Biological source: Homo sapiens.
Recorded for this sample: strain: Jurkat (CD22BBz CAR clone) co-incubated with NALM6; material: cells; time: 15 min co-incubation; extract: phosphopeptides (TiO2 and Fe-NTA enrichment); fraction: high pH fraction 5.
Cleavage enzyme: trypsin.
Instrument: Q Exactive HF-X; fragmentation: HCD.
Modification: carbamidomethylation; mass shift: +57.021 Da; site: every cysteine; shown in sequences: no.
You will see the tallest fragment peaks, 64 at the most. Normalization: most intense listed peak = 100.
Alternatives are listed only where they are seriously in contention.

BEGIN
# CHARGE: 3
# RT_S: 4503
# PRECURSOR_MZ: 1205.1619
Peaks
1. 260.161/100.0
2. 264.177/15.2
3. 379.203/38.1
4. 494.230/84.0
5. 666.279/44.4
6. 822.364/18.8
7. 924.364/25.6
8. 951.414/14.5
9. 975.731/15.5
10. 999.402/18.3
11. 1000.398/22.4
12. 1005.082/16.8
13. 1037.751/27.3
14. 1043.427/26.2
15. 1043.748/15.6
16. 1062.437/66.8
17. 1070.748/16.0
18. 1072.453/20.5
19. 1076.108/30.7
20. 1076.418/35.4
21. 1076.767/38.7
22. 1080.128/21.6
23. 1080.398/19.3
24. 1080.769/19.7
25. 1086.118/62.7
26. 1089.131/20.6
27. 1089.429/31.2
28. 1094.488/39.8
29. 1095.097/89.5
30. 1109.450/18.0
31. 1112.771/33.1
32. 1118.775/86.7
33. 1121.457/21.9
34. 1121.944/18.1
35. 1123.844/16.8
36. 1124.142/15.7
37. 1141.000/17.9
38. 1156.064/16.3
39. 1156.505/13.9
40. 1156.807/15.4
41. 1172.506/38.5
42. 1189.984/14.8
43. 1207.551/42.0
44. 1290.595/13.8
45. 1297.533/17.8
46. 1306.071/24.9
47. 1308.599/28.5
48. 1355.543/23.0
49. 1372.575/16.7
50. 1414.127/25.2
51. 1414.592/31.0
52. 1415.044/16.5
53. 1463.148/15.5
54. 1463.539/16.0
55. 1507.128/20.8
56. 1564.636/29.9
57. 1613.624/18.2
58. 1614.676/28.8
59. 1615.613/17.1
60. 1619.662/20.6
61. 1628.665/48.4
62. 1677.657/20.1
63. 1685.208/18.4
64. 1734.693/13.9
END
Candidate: TR(+6.02)DDGDEEGLLTHS(+79.97)EEELEHSQDTDADDGALQ
Assignment confidence: high
Modified residues: a heavy SILAC label on R2 and phosphorylation on S14
Molecular formula: C134[13C]6H216N41O69P
Theoretical neutral mass: 3612.4592 Da
Error: +1.3 ppm
Matched intensity: 43%
Bond coverage: 13 of 31
Source protein: RNA-binding protein Raly (RALY, Q9UKM9)
Position in protein: 275-306
Taxon: Homo sapiens
Measured neutral mass: 3612.464 Da
Residues whose order the peaks leave open: T1-R2, G5-D6, G9-L11, H13-E17, L18-E19, S21-Q22, D23-D28, G29-A30, L31-Q32
Annotation:
m/z 260.16: y2
m/z 1614.68: y15
m/z 264.18: b2
m/z 379.20: b3
m/z 494.23: b4
m/z 666.28: b6
m/z 924.36: b8
m/z 1207.55: b11
m/z 1308.60: b12
m/z 1000.40: b17 2+
m/z 1121.46: b19 2+
m/z 1189.98: b20 2+
m/z 1297.53: b22 2+
m/z 1613.62: b28 2+
m/z 1677.66: b30 2+
m/z 1355.54: y13-NH3
m/z 1290.60: b12-H2O
m/z 822.36: b15-H3PO4 2+
m/z 951.41: b17-H3PO4 2+
m/z 1141.00: b20-H3PO4 2+
m/z 1306.07: b23-H3PO4 2+
m/z 1507.13: b27-H3PO4 2+
m/z 1564.64: b28-H3PO4 2+
m/z 1628.67: b30-H3PO4 2+
m/z 1685.21: b31-H3PO4 2+
m/z 1172.51: p-H3PO4 3+